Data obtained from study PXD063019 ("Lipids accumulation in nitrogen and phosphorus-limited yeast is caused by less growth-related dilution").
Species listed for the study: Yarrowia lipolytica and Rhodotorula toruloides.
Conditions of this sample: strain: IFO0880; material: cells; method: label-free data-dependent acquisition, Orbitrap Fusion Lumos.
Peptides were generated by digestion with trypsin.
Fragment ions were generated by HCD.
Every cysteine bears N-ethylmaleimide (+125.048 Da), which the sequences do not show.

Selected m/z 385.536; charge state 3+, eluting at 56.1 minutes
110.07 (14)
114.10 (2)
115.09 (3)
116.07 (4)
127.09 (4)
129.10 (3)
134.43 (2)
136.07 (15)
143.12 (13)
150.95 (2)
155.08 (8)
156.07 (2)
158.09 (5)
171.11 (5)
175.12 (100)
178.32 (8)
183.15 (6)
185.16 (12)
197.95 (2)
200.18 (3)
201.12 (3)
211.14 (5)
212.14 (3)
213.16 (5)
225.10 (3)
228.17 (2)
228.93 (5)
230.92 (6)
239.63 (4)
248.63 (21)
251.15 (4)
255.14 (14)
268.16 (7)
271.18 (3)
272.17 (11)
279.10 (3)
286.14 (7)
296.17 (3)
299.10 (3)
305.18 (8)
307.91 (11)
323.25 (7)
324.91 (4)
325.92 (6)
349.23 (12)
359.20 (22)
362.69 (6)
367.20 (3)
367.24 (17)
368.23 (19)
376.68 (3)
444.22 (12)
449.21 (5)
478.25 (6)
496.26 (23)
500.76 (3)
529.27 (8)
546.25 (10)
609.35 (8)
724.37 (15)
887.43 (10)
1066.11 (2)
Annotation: 175.12 y1 | 272.17 y2 | 359.20 y3 | 496.26 y4 | 248.63 y4 2+ | 609.35 y5 | 305.18 y5 2+ | 724.37 y6 | 362.69 y6 2+ | 887.43 y7 | 444.22 y7 2+ | 500.76 y8 2+ | 529.27 y9 2+ | 155.08 b2 | 268.16 b3 | 546.25 b5 | 158.09 y1-NH3 | 255.14 y2-NH3 | 478.25 y4-H2O | 239.63 y4-H2O 2+ | 296.17 y5-H2O 2+ | 127.09 a2 | 143.12 GL-CO internal | 171.11 GL internal | 225.10 HS internal | 251.15 IH internal | 279.10 YD internal | 110.07 imm H | 136.07 imm Y
Candidate sequences:
  PGLYDIHSPR	0.99
Mods: none
Calculated monoisotopic mass: 1153.5880 Da
Explained intensity: 67%
Bonds covered: 9 of 9
Measured neutral mass: 1153.586 Da
Specificity: one end was not made by the enzyme